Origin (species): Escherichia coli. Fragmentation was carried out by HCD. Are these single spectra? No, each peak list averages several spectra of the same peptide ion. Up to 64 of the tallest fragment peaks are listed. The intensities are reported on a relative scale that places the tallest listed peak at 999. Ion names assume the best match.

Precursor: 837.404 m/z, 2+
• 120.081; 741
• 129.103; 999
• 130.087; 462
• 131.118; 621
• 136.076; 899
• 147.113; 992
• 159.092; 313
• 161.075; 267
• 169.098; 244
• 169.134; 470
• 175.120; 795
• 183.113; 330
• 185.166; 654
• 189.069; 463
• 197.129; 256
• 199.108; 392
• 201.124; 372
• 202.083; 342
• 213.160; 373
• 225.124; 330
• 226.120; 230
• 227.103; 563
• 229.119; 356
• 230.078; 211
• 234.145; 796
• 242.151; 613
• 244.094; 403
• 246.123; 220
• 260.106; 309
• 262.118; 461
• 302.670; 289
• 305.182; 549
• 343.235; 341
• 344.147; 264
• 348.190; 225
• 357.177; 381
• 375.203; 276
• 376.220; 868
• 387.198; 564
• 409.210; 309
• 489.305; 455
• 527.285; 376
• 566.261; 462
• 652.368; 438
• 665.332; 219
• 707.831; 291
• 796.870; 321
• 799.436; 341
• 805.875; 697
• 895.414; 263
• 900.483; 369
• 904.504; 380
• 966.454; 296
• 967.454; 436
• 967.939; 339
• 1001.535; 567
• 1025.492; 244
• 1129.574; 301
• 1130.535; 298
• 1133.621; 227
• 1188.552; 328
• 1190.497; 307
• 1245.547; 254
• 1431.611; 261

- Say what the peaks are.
  147.113 = y1 +K | 234.145 = y2 +S | 305.182 = y3 +A | 376.220 = y4 +A | 489.305 = y5 +L | 652.368 = y6 +Y | 799.436 = y7 +F | 900.483 = y8 +T | 1001.535 = y9 +T | 229.119 = b2 +LD | 344.147 = b3 +D | 129.103 = y1-H2O | 130.087 = y1-NH3 | 201.124 = a2 | 348.190 = int. YLA | 120.081 = immonium F | 136.076 = immonium Y

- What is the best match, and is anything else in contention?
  {"LDDNSQTTFYLAASK": 0.99}

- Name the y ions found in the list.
  y1, y2, y3, y4, y5, y6, y7, y8 and y9.